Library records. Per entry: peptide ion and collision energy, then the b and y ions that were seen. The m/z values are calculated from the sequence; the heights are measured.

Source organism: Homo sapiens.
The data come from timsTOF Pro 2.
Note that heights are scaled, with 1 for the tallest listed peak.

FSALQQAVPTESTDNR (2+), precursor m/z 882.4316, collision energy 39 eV
mz:306.1448 int:0.51 = b3
mz:419.2289 int:0.54 = b4
mz:547.2875 int:0.36 = b5
mz:592.2686 int:0.33 = y5
mz:675.3461 int:0.65 = b6
mz:721.3111 int:0.29 = y6
mz:746.3832 int:0.65 = b7
mz:822.3588 int:0.22 = y7
mz:845.4516 int:0.52 = b8
mz:919.4116 int:0.62 = y8
mz:1018.4800 int:1.00 = y9
mz:1043.5520 int:0.50 = b10
mz:1089.5171 int:0.64 = y10
mz:1217.5757 int:0.30 = y11
mz:1345.6343 int:0.47 = y12

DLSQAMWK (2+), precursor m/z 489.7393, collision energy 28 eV
mz:333.1921 int:0.66 = y2
mz:464.2326 int:0.53 = y3
mz:535.2697 int:1.00 = y4
mz:646.2865 int:0.43 = b6
mz:663.3283 int:0.71 = y5
mz:750.3604 int:0.70 = y6

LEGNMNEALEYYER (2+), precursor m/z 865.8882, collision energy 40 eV
mz:467.2249 int:0.52 = y3
mz:545.2388 int:0.35 = b5
mz:630.2882 int:1.00 = y4
mz:659.2817 int:0.21 = b6
mz:759.3308 int:0.66 = y5
mz:788.3243 int:0.27 = b7
mz:859.3615 int:0.28 = b8
mz:872.4149 int:0.93 = y6
mz:943.4520 int:0.56 = y7
mz:972.4455 int:0.23 = b9
mz:1072.4945 int:0.38 = y8
mz:1101.4882 int:0.10 = b10
mz:1186.5375 int:0.36 = y9
mz:1317.5780 int:0.39 = y10
mz:1427.6147 int:0.23 = b12
mz:1488.6423 int:0.22 = y12

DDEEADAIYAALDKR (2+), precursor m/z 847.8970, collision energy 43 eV
mz:489.1464 int:1.00 = b4
mz:673.3992 int:0.63 = y6
mz:746.2475 int:0.71 = b7
mz:836.4625 int:0.71 = y7
mz:859.3316 int:0.85 = b8
mz:949.5466 int:0.98 = y8
mz:1020.5837 int:0.96 = y9
mz:1135.6106 int:0.61 = y10
mz:1164.4691 int:0.43 = b11

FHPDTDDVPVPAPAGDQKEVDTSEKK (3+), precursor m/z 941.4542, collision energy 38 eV
mz:766.3835 int:1.00 = y14^2+
mz:850.4285 int:0.94 = y16^2+
mz:927.3843 int:0.52 = b8
mz:935.4680 int:0.42 = y8
mz:1269.6139 int:0.57 = y24^2+
mz:1531.7599 int:0.58 = y14

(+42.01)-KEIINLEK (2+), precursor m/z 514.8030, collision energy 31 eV
mz:300.1554 int:0.81 = b2
mz:413.2395 int:0.82 = b3
mz:503.2824 int:1.00 = y4
mz:526.3235 int:0.55 = b4
mz:616.3665 int:0.98 = y5
mz:729.4505 int:0.89 = y6
mz:858.4931 int:0.91 = y7

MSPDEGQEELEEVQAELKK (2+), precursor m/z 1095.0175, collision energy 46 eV
mz:431.1595 int:1.00 = b4
mz:517.3344 int:0.86 = y4
mz:716.4301 int:0.70 = y6
mz:745.2821 int:0.56 = b7
mz:1186.6677 int:0.74 = y10
mz:1315.7103 int:0.08 = y11